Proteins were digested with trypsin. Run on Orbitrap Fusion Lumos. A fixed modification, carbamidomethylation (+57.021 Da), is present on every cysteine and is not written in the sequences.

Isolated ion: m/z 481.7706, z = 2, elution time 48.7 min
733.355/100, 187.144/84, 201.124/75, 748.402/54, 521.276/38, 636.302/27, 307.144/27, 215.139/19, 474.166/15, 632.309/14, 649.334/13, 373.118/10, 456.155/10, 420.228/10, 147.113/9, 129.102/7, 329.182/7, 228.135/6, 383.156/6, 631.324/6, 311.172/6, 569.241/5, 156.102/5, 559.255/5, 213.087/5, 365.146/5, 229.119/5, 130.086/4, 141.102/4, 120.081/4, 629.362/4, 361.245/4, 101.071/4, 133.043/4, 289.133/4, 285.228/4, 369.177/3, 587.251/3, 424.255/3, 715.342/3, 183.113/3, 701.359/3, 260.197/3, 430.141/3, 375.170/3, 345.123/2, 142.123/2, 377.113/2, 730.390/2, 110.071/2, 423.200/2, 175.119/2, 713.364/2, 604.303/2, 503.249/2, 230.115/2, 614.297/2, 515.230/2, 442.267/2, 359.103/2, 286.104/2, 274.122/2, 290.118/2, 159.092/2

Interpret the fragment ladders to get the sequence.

The precursor has m/z 481.7706 and charge 2+, which gives a neutral mass of 961.527 Da.

Start at 19.018 (water plus a proton) and follow the y series from the C-terminus:
y1 147.113: +128.095 = K
y2 307.144: +160.031 = C(+57.02)
y3 420.228: +113.084 = L/I
y4 521.276: +101.048 = T
y5 649.334: +128.058 = Q
y6 748.402: +99.068 = V
Remainder from the last y ion to MH+: 214.13 = a gap (could be L/I + T, in either order)

For the b series, read from the N-terminus and start from a proton (1.007):
b2 215.139: +214.132 = a gap (could be L/I + T, in either order)
b4 442.267: +227.128 = a gap (could be A + R, or L/I + N, or Q + V, in either order)

Result: <gap 214.132>VQTLCK, incomplete where a mass is shown. Leu and Ile weigh the same, so both are written L.

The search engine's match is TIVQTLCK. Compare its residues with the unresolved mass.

214.132: TI, 214.132 by calculation
Whole peptide: calculated 961.527 Da, measured 961.527.

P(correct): 0.99
What each peak is: 101.071 Imm-Q; 129.102 y1-H2O; 130.086 y1-NH3; 133.043 Imm-C(cam); 147.113 y1; 187.144 a2; 215.139 b2; 228.135 int. VQ; 230.115 int. QT; 274.122 int. LC; 289.133 y2-H2O; 290.118 y2-NH3; 307.144 y2; 311.172 int. VQT-H2O; 329.182 int. VQT; 375.170 int. TLC; 420.228 y3; 424.255 b4-H2O; 442.267 b4; 521.276 y4; 631.324 y5-H2O; 632.309 y5-NH3; 649.334 y5; 730.390 y6-H2O; 748.402 y6